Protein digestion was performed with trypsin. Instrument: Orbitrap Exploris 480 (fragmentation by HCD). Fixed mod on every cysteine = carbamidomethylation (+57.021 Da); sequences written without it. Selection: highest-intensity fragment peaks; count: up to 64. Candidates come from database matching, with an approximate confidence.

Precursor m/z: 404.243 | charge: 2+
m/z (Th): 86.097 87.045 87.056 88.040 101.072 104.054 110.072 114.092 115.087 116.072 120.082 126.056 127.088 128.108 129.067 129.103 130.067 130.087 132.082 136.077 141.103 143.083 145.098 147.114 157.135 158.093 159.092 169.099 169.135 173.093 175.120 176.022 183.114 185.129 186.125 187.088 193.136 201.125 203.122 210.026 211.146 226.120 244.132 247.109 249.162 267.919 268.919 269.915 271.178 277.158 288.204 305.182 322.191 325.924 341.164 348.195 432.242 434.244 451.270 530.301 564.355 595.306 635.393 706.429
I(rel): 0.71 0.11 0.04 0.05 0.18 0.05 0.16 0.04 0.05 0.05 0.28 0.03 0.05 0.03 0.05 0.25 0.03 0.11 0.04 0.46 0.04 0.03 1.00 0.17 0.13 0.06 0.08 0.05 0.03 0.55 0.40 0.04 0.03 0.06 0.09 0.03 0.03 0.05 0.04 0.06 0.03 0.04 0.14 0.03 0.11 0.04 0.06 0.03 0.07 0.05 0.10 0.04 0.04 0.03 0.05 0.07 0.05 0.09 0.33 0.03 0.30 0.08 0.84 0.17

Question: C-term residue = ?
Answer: That is arginine (R).

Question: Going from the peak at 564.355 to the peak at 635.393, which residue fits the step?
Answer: The observed gap, 71.038, agrees with the residue mass of alanine (A), 71.037.

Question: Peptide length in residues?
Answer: Residue count: 7.

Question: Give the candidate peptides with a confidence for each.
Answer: TAAIYIR
How sure: near certain, 99%

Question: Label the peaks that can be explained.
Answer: y1 +R = 175.12; y2 +I = 288.20; y3 +Y = 451.27; y4 +I = 564.36; y5 +A = 635.39; y6 +A = 706.43; b2 +TA = 173.09; b3 +A = 244.13; y1-17 = 158.09; y2-17 = 271.18; y3-17 = 434.24; b3-18 = 226.12; a2 = 145.10; int(AA-28) = 115.09; int(AA) = 143.08; int(AI-28) = 157.14; int(AI) = 185.13; int(IY-28) = 249.16; int(IY) = 277.16; int(AIY) = 348.20; Imm-L/I = 86.10; Imm-Y = 136.08

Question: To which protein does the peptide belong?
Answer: Aurora kinase (A0A8R2AQJ5), residues 179 to 185.

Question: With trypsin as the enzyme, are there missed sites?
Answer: No.

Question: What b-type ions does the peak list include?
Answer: b2 and b3.